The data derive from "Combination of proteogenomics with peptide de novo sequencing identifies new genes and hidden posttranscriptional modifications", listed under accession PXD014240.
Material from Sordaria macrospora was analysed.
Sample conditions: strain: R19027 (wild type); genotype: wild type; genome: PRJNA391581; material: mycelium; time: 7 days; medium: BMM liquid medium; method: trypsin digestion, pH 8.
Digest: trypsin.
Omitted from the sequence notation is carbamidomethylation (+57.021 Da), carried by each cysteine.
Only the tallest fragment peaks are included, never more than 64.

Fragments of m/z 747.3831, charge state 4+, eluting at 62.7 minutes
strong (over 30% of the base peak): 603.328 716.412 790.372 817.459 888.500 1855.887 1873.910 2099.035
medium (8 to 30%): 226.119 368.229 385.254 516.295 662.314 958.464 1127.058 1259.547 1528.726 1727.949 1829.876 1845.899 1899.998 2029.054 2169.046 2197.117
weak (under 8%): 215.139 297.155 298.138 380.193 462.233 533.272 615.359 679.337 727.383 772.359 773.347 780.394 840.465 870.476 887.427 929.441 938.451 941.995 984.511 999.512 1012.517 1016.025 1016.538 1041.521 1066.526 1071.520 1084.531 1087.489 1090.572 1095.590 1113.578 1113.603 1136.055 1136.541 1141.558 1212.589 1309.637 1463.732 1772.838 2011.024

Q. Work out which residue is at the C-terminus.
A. R (arginine).

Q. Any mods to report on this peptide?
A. No, none.

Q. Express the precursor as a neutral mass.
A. 2985.503 Da [(m/z − 1.00728) × 4].

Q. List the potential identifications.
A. KGFEAEQPAEGDIRPFTPQATISMPLR
Conf.: 0.99

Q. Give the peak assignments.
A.
int. TI: 215.139
int. QP: 226.119
int. QPA: 297.155
int. PAE: 298.138
y3-NH3: 368.229
y3: 385.254
b4: 462.233
y4: 516.295
b5: 533.272
y5: 603.328
b6: 662.314
y6: 716.412
b7-H2O: 772.359
b7-NH3: 773.347
b7: 790.372
y7: 817.459
y8-H2O: 870.476
b8: 887.427
y8: 888.500
y17-NH3²⁺: 941.995
b9: 958.464
y9-NH3: 999.512
y9: 1016.538
b10: 1087.489
y20-NH3²⁺: 1090.572
y10-H2O: 1095.590
y10: 1113.603
b21-H2O²⁺: 1127.058
b21²⁺: 1136.055
b12: 1259.547
b14: 1528.726
y15: 1727.949
b16: 1772.838
a17: 1845.899
b17-H2O: 1855.887
b17: 1873.910
y17: 1899.998
y18-H2O: 2011.024
y18: 2029.054
b19: 2099.035
y20: 2197.117

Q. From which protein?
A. Nucleoporin Nup159/Nup146 N-terminal domain-containing protein (SMACR_04904, A0A8S8ZPS7), residues 84 to 110.

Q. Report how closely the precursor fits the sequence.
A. Against the calculated m/z of 747.3827, the error is +0.5 ppm.

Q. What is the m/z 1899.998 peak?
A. That's y17 at m/z 1899.998, in other words the last 17 residues (GDIRPFTPQATISMPLR), charge 1+.